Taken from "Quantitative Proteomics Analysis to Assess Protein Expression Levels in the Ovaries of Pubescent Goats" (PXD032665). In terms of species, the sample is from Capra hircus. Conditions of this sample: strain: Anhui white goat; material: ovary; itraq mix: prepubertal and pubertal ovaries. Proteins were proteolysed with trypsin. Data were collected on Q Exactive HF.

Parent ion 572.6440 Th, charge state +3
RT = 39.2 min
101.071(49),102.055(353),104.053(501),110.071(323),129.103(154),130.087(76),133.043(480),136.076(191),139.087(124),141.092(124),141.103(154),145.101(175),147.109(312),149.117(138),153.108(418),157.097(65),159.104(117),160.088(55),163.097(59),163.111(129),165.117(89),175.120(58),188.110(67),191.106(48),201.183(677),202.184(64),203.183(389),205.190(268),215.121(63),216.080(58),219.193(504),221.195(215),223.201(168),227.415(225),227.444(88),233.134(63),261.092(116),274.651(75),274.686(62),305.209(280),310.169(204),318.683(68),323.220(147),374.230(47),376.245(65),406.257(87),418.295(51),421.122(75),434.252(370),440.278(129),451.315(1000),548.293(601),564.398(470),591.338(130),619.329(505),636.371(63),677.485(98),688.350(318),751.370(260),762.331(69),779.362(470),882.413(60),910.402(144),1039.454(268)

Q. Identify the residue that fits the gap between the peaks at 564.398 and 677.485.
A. The difference is 113.087, which corresponds to leucine or isoleucine (L/I), residue mass 113.084.

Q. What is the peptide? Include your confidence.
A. (itraq8)-ENAC(cam)MELLK(itraq8)
Chance of being right: 99%

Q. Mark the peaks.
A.
immonium E	102.055
immonium M	104.053
immonium C(cam)	133.043
cleaved tag	305.209
a1	406.257
int(C(cam)ME)	421.122
b1	434.252
y1	451.315
b2	548.293
y2	564.398
a3	591.338
b3	619.329
y3	677.485
a4	751.370
b4-NH3	762.331
b4	779.362
b5	910.402
b6	1039.454

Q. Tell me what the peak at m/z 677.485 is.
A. mz=677.485; ion=y3; description=the last 3 residues (LLK), charge 1+

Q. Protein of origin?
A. Ribosome-binding protein 1 (RRBP1, A0A452FQ35), residues 1239 to 1247; it is shared, with other genes numbering 1.

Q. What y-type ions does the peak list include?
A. y1, y2 and y3.